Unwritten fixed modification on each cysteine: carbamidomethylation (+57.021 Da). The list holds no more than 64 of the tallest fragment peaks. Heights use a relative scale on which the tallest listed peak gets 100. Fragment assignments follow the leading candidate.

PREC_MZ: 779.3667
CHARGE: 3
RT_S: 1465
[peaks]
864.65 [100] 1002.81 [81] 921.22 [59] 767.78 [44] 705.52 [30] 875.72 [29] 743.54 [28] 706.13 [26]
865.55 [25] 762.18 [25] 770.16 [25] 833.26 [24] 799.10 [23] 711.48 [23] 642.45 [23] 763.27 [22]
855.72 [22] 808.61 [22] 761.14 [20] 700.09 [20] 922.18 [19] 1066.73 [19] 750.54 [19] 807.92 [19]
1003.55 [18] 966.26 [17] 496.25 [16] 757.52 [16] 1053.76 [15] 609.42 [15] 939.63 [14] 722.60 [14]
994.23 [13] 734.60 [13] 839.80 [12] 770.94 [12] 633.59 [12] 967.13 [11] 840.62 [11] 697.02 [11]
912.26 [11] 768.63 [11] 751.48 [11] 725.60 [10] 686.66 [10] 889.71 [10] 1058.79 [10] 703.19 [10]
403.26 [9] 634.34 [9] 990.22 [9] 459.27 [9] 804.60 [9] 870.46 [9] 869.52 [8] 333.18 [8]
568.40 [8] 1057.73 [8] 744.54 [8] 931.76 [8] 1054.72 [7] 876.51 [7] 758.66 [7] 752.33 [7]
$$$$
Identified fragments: [(333.18, "b3"), (459.27, "y3"), (496.25, "b4 or y12(3+)"), (609.42, "b5"), (642.45, "y10(2+)"), (700.09, "y11(2+)"), (705.52, "b6-NH3 or y17-H2O(3+)"), (722.60, "b6"), (743.54, "y12(2+)"), (750.54, "y5"), (751.48, "y5 isotope"), (807.92, "y13(2+)"), (864.65, "y14(2+)"), (875.72, "b15(2+)"), (921.22, "y15(2+)"), (939.63, "b16(2+)"), (1002.81, "y16(2+)"), (1053.76, "b9"), (1054.72, "b9 isotope"), (1057.73, "y17-H2O(2+)"), (1066.73, "y17(2+)")]
Candidate sequences:
1) GFQYILESDHHSGDYKHFR, probability 0.99
Modifications: none; Molecular formula: C106H146N30O31; Calculated monoisotopic mass: 2335.0770 Da; Error: +0.5 ppm; Backbone bonds with an ion: 11 of 18; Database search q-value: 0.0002; From protein: Beta-crystallin A4 (Cryba4, Q9JJV0); Position in protein: 159-177; Taxon: Mus musculus; Measured neutral mass: 2335.078 Da; Order taken from the database: G1-F2, H10-D14, H17-R19

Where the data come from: The biological material was derived from Mus musculus. Retinas lysed in 8 M urea/ammonium bicarbonate, reduced, alkylated, trypsin digested, C18 desalted; nanoLC (BioZen Peptide XB-C18) with positive ESI on LTQ Orbitrap Velos Pro, data-dependent CID MS/MS, label-free quantification. The digestion used trypsin. The instrument in this experiment was LTQ Orbitrap Velos. Expect fragment mass errors of up to 0.5 m/z.